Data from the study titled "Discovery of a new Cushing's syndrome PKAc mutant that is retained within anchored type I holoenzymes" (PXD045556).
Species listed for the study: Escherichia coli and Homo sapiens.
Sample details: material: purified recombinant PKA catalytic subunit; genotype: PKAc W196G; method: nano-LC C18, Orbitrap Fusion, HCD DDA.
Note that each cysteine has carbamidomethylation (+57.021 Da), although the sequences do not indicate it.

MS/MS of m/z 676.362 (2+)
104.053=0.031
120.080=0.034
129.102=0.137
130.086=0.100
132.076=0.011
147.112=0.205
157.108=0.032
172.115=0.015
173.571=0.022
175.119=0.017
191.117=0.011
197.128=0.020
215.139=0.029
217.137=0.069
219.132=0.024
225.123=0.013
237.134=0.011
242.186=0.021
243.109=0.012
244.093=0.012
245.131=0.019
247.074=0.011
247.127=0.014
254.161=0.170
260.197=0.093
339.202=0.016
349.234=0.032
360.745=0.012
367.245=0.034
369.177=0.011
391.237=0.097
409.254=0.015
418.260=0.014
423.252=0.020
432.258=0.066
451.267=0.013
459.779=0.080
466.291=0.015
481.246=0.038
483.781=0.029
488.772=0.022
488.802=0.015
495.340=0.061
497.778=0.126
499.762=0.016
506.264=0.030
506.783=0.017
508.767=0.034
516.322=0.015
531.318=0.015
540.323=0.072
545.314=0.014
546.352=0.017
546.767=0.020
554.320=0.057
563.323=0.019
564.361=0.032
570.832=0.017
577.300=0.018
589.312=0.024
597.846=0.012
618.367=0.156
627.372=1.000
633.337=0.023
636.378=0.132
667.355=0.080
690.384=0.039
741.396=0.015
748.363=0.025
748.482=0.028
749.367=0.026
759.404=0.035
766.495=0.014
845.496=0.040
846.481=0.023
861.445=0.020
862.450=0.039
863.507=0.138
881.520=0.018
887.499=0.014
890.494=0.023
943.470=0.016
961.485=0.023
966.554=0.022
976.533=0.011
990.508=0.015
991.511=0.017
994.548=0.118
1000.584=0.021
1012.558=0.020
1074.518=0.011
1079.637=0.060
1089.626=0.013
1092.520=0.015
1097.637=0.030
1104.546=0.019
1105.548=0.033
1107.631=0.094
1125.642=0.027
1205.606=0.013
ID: RPLKS[Phospho]LADMIK (99%)
PTMs: phosphorylation on S5; Molecular formula: C56H103N16O18PS; Theoretical neutral mass: 1350.7095 Da; Bond coverage: 9 of 10; Neutral mass: 1350.709 Da; Order taken from the database: R1-P2
Assigned peaks: y1 +K (147.112), y2 +I (260.197), y3 +M (391.237), y4 +D (506.264), y5 +A (577.300), y6 +L (690.384), b2 +RP (254.161), b3 +L (367.245), b4 +K (495.340), b8 (961.485), b8++ (481.246), b9 +M (1092.520), b9++ (546.767), b10 +I (1205.606), y1-H2O (129.102), y1-NH3 (130.086), y2-H2O (242.186), y7-H3PO4 (759.404), y8-H3PO4 (887.499), y9-H3PO4 (1000.584), y10-H3PO4 (1097.637), b2-NH3 (237.134), b3-H2O (349.234), b5-H3PO4 (564.361), b7-H3PO4 (748.482), b8-H3PO4 (863.507), b8-H2O (943.470), b8-H3PO4++ (432.258), b9-H3PO4 (994.548), b9-H2O (1074.518), b9-H3PO4++ (497.778), b10-H3PO4 (1107.631), b10-H3PO4++ (554.320), prec-H3PO4++ (627.372), prec-H2O++ (667.355), int. MI-CO (217.137), int. MI (245.131), int. DM (247.074), immonium M (104.053)